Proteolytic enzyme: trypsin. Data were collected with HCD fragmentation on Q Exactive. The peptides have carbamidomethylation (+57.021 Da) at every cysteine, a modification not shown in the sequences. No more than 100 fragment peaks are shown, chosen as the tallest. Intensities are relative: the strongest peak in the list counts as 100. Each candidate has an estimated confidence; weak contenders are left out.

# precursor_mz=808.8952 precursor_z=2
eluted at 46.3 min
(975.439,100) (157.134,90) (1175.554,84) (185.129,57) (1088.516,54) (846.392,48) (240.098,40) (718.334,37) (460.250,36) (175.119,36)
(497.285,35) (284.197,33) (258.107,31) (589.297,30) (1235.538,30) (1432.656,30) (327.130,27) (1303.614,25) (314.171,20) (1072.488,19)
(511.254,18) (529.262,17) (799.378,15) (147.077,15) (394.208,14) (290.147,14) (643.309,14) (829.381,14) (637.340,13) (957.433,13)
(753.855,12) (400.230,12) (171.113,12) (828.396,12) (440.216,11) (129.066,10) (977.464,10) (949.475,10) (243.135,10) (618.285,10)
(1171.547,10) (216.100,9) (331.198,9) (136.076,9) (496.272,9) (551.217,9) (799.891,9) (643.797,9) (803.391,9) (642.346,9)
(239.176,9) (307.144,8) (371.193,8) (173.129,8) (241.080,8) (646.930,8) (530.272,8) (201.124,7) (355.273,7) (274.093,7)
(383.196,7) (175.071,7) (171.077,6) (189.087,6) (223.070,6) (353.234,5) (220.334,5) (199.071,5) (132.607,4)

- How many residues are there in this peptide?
  14 amino acid residues.

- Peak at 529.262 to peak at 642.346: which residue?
  The interval measures 113.084 and matches leucine or isoleucine (L/I), residue mass 113.084.

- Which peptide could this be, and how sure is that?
  AIEQSIEQEEGLN[+0.9840]R
Chance of being right: 0.99

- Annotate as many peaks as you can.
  {"a_2": 157.134, "int GL": 171.113, "int SI-CO": 173.129, "y_1": 175.119, "b_2": 185.129, "int SI": 201.124, "int QS": 216.100, "int EQ-H2O": 240.098, "int IE": 243.135, "int EQ": 258.107, "y_2": 290.147, "b_3": 314.171, "int IEQ": 371.193, "y_4": 460.250, "b_5-H2O": 511.254, "b_5": 529.262, "y_5": 589.297, "b_6": 642.346, "y_11-H2O^2": 643.309, "y_11-NH3^2": 643.797, "y_6": 718.334, "p-H2O^2": 799.891, "y_7": 846.392, "y_8-H2O": 957.433, "y_8": 975.439, "y_9": 1088.516, "y_10": 1175.554, "y_11": 1303.614, "y_12": 1432.656}

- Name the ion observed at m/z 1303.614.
  The annotation at m/z 1303.614 is y_11, which stands for the last 11 residues (QSIEQEEGLNR), charge 1+.

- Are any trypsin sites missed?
  The peptide contains none.

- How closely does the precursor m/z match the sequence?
  m/z calculated: 808.8917. Resulting error: +4.3 ppm.

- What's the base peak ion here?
  m/z 975.439 is due to y_8, that is, the last 8 residues (EQEEGLNR), charge 1+.